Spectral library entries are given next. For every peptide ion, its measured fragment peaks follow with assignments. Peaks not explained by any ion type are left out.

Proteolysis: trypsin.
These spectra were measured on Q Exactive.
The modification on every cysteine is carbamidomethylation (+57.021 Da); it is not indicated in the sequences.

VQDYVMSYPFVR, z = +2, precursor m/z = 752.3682
175.119 16 y1
211.106 15 b2-NH3
228.134 10 b2
244.094 10 int(QD)
245.130 7 int(PF)
251.101 11 int(SY)
343.160 16 b3
407.157 9 int(QDY)
518.304 14 y4
899.440 100 y7
998.522 23 y8
1276.600 36 y10
Reliability: 0.99